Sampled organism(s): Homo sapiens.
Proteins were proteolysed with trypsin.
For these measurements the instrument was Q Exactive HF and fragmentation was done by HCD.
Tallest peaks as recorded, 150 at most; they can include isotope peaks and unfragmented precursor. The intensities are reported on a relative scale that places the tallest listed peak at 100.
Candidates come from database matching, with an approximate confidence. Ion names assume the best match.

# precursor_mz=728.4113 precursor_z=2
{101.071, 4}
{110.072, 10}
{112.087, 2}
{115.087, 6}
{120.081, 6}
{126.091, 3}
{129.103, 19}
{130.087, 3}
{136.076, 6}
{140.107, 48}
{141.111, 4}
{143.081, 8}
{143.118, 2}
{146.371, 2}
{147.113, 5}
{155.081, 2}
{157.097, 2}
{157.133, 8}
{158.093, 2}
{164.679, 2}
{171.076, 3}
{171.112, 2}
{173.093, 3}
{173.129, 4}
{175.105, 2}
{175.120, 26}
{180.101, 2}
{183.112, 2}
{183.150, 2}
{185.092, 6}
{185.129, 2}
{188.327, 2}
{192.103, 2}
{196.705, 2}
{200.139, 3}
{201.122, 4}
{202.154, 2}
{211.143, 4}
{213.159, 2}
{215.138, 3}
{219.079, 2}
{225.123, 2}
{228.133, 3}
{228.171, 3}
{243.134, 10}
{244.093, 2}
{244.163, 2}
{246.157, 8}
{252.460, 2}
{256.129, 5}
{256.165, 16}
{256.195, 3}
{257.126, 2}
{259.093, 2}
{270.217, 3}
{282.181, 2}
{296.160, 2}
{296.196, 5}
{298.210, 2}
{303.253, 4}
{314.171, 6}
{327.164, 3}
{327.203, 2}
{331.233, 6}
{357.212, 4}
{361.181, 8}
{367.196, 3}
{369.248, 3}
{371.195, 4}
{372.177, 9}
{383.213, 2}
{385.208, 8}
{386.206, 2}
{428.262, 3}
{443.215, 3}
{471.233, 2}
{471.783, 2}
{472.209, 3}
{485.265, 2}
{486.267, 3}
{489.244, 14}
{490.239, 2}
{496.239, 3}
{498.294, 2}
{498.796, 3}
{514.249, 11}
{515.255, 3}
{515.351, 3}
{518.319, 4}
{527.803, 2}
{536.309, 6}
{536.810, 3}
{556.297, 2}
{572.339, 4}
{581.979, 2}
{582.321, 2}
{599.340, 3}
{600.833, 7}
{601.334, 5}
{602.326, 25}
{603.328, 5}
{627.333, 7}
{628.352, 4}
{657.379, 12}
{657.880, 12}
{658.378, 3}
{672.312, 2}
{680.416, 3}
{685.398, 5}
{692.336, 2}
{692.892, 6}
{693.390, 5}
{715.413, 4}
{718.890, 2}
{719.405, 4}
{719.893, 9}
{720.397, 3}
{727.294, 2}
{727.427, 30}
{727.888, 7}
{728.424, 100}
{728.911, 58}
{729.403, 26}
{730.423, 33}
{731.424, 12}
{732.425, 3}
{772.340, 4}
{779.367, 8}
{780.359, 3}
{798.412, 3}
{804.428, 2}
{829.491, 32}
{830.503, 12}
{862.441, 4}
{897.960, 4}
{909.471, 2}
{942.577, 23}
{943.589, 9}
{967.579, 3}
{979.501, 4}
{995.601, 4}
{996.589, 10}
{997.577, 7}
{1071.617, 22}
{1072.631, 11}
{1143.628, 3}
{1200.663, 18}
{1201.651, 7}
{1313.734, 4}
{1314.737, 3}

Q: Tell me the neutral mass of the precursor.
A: With 1.00728 as the proton mass, (m/z − 1.00728) × 2 = 1454.808 Da.

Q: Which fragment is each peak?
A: 175.12 y1 +R, 361.18 y3 +GE, 489.24 y4 +Q, 602.33 y5 +L, 730.42 y6 +K, 829.49 y7 +V, 942.58 y8 +L, 471.78 y8^2, 1071.62 y9 +E, 536.31 y9^2, 1200.66 y10 +E, 600.83 y10^2, 1313.73 y11 +L, 657.38 y11^2, 692.89 y12^2 +A, 143.08 b2 +AA, 256.17 b3 +L, 385.21 b4 +E, 514.25 b5 +E, 627.33 b6 +L, 967.58 b9 +VKL, 158.09 y1-17, 471.23 y4-18, 472.21 y4-17, 527.80 y9-17^2, 367.20 b4-18, 496.24 b5-18, 115.09 a2, 228.17 a3, 357.21 a4, 599.34 a6, 719.41 precursor-18^2, 719.89 precursor-17^2, 157.13 int AL-28, 185.13 int AL, 213.16 int LV, 215.14 int LE-28, 225.12 int LE-18, 243.13 int LE, 259.09 int EE, 296.16 int ALE-18, 314.17 int ALE, 372.18 int LEE, 443.22 int ALEE, 101.07 Q immonium, 112.09 R-17 immonium, 515.26 b5 M+1, 536.81 y9^2 M+1, 601.33 y10^2 M+1, 603.33 y5 M+1, 657.88 y11^2 M+1, 658.38 y11^2 M+2, 693.39 y12^2 M+1, 720.40 precursor-17^2 M+1, 731.42 y6 M+1, 732.43 y6 M+2, 943.59 y8 M+1, 1314.74 y11 M+1

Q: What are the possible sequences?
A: AALEELVKLQGER
Chance of being right: 0.99
Lower-ranked matches: -

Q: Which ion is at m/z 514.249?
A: m/z 514.249: b5, the first 5 residues (AALEE), charge 1+.

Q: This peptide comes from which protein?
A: Histidine--tRNA ligase, cytoplasmic (HARS1, P12081), residues 5 to 17.